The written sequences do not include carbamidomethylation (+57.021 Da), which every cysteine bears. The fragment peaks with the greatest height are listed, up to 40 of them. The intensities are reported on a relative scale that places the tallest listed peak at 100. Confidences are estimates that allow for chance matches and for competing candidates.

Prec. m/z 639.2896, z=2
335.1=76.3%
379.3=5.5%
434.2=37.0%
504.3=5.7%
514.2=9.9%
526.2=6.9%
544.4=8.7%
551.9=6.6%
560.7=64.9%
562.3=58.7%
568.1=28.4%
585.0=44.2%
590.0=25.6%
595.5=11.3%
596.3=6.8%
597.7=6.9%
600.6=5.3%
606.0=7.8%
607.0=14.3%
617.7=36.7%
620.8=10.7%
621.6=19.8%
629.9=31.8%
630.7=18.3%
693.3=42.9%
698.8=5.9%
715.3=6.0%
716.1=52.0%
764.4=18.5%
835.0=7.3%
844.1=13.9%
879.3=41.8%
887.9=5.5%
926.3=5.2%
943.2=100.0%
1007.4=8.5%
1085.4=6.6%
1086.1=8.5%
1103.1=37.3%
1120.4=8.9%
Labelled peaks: 335.1 (y2); 434.2 (y3); 504.3 (y8^2+); 514.2 (b4); 551.9 (y9-H2O^2+); 560.7 (y9^2+); 562.3 (y4); 568.1 (b5-NH3); 585.0 (b5); 629.9 (precursor-H2O^2+); 693.3 (y5); 716.1 (b6); 764.4 (y6); 844.1 (b7); 879.3 (y7); 926.3 (b8-NH3); 943.2 (b8); 1007.4 (y8); 1085.4 (b9-H2O); 1120.4 (y9)
Candidates: {"(carb)-NLQDAMQVCR": "highly likely, 90%"}
Modifications: carbamylation on the N-terminus
Elemental formula: C49H84N18O18S2
Theoretical neutral mass: 1276.5652 Da
Mass error: -0.5 ppm
Protein: T-complex protein 1 subunit gamma (Cct3, P80318)
Location: 390-399
Precursor neutral mass: 1276.565 Da
Order taken from the database: C9-R10

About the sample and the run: The biological source of the sample is Mus musculus. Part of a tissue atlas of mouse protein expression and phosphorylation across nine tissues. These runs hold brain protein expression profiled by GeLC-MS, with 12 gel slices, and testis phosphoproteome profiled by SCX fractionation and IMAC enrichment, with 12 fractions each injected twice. Experimental condition: run type: fraction series; material: testis; extract: phosphopeptides, SCX-IMAC enrichment; fraction: 3. Protein cleavage by trypsin. The spectra come from LTQ Orbitrap, and fragmentation was by CID. The fragment scans are low resolution (about ±0.5 m/z).